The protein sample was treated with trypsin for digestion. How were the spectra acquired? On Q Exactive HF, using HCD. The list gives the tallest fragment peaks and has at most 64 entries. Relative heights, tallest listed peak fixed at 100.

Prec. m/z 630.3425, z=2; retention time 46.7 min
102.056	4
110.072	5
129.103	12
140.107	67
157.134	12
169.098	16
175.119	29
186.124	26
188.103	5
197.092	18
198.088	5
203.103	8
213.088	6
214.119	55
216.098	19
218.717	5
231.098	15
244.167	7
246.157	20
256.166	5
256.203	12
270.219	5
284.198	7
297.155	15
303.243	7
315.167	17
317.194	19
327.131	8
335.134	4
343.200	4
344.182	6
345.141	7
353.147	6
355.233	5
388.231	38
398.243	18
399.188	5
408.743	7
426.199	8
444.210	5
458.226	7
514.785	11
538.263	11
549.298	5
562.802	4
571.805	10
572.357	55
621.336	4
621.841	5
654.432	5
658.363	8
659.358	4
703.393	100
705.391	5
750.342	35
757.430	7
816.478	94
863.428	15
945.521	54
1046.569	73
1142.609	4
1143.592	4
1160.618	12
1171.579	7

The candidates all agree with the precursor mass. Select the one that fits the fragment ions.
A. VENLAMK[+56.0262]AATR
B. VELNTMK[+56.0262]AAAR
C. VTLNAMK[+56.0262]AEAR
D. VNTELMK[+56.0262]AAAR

Choice D (VNTELMK[+56.0262]AAAR). Matched ions (b and y): 2 for A, 7 for B, 3 for C and 14 for D.

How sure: strong, 90%
Identified fragments:
  102.056 Imm-E
  175.119 y1
  186.124 a2
  188.103 internal-NT-28
  197.092 b2-17
  198.088 internal-NT-18
  203.103 internal-TE-28
  213.088 internal-TE-18
  214.119 b2
  216.098 internal-NT
  231.098 internal-TE
  246.157 y2
  256.166 internal-K[+56.0262]A
  297.155 b3-18
  315.167 b3
  317.194 y3
  327.131 internal-NTE-18
  344.182 internal-TEL
  345.141 internal-NTE
  388.231 y4
  398.243 internal-K[+56.0262]AAA
  408.743 y7^2
  426.199 b4-18
  444.210 b4
  458.226 internal-NTEL
  514.785 y9-18^2
  571.805 y10-18^2
  572.357 y5
  621.336 precursor-18^2
  621.841 precursor-18^2+i
  703.393 y6
  816.478 y7
  945.521 y8
  1046.569 y9
  1142.609 y10-18
  1143.592 y10-17
  1160.618 y10